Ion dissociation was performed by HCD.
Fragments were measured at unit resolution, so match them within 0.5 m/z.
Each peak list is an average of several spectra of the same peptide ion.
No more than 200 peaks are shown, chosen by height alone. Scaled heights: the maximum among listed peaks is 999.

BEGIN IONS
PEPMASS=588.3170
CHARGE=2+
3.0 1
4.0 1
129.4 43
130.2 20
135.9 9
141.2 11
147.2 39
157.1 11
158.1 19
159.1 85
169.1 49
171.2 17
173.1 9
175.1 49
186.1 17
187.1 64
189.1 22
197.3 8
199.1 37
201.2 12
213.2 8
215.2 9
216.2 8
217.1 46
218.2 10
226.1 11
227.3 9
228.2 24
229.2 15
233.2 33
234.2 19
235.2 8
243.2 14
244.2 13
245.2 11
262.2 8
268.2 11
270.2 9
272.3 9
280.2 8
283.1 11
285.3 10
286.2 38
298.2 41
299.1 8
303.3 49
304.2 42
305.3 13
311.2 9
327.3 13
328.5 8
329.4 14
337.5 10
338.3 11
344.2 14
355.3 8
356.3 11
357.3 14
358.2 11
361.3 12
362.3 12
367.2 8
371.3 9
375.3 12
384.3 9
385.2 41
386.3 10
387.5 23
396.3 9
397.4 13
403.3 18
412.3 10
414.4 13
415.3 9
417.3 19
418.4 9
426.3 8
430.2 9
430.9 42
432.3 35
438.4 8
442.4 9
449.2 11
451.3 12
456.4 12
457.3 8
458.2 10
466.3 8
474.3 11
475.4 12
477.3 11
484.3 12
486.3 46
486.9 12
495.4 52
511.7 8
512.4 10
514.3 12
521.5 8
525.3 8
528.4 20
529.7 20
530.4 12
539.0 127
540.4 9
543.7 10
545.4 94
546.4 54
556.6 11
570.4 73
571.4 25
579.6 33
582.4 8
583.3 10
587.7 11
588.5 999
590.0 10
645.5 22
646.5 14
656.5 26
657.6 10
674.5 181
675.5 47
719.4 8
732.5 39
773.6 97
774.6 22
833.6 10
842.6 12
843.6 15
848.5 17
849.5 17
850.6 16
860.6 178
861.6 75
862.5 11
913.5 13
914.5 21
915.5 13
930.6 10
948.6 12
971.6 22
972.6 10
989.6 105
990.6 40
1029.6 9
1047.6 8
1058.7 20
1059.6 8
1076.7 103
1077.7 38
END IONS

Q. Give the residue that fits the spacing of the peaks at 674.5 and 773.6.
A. The peaks are 99.1 apart, matching valine (V) with residue mass 99.1.

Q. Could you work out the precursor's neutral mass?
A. It comes to 1174.619 Da, via (m/z − 1.00728) × 2.

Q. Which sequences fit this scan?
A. VSESVELERK
ID confidence: confident

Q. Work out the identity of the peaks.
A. y1 (147.2) | a2 (159.1) | b2-18 (169.1) | b2 (187.1) | y2-18 (285.3) | b3-18 (298.2) | y2 (303.3) | a4 (375.3) | b4-18 (385.2) | b4-18 13C (386.3) | y6^2 (387.5) | b4 (403.3) | y3-18 (414.4) | y7^2 (430.9) | y3 (432.3) | b5-18 (484.3) | y8^2 (495.4) | y4-17 (528.4) | y9^2 (539.0) | y4 (545.4) | precursor-18^2 (579.6) | y5 (674.5) | y5 13C (675.5) | y6 (773.6) | y6 13C (774.6) | y7-18 (842.6) | y7-17 (843.6) | y7 (860.6) | y7 13C (861.6) | y8-18 (971.6) | y8-18 13C (972.6) | y8 (989.6) | y8 13C (990.6) | b9 (1029.6) | y9-18 (1058.7) | y9 (1076.7) | y9 13C (1077.7)

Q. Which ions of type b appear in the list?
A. b2, b4 and b9.

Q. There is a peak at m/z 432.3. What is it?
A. The ion at m/z 432.3 is y3, corresponding to the last 3 residues (ERK), charge 1+.